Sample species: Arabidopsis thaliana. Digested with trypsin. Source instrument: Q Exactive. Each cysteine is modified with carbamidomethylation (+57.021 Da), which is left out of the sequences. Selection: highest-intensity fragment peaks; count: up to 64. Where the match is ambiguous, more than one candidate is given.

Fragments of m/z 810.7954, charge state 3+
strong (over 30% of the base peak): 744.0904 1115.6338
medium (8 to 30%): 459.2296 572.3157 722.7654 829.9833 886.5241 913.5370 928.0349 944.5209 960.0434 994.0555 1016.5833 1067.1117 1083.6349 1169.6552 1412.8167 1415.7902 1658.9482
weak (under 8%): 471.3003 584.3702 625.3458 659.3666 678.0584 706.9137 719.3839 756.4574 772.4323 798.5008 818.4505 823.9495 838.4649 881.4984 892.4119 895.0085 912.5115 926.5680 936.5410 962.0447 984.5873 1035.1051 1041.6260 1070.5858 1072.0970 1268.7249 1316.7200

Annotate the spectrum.
471.3003 = y5, 584.3702 = y6 +I, 798.5008 = y8 +TI, 913.5370 = y9 +D, 1041.6260 = y10 +K, 1412.8167 = y14, 706.9137 = y14^2+, 756.4574 = y15^2+ +V, 1658.9482 = y16 +F, 829.9833 = y16^2+, 886.5241 = y17^2+ +I, 960.0434 = y18^2+ +M(+15.99), 1016.5833 = y19^2+ +I, 1067.1117 = y20^2+ +T, 1115.6338 = y21^2+ +P, 744.0904 = y21^3+, 772.4323 = b7, 984.5873 = y19-64^2+, 1035.1051 = y20-64^2+, 1083.6349 = y21-64^2+, 459.2296 = int(PTIM(+15.99)), 572.3157 = int(PTIM(+15.99)I), 719.3839 = int(PTIM(+15.99)IF)

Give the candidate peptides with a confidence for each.
SIPTIM(+15.99)IFVGGEKKDTIIGAVPK (0.99)